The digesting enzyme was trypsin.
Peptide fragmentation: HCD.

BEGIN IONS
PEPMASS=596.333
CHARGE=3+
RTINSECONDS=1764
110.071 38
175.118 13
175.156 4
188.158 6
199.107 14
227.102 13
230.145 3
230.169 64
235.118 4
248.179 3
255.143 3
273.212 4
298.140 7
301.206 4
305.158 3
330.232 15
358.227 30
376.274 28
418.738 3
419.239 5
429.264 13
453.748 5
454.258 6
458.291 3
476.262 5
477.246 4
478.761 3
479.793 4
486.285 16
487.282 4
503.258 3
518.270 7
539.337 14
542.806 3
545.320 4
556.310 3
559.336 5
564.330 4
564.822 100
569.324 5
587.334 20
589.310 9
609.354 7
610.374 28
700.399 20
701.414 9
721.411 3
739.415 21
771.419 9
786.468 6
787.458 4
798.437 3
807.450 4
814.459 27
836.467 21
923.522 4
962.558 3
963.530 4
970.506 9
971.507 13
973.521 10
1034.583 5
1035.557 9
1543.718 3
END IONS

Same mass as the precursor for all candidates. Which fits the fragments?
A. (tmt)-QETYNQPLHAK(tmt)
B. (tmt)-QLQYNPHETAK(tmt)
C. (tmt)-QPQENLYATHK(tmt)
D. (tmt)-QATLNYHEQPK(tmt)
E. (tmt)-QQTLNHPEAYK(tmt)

E

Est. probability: 99%
What each peak is:
110.071 → imm H
199.107 → int(PE-CO)
227.102 → int(PE)
230.169 → intact tag
235.118 → int(HP)
298.140 → int(PEA)
330.232 → a1
358.227 → b1
376.274 → y1
418.738 → y5^2
458.291 → a2
476.262 → b6^2
486.285 → b2
539.337 → y2
559.336 → a3
569.324 → b3-H2O
587.334 → b3
589.310 → b8^2
610.374 → y3
721.411 → y4-H2O
739.415 → y4
786.468 → a5
814.459 → b5
836.467 → y5
973.521 → y6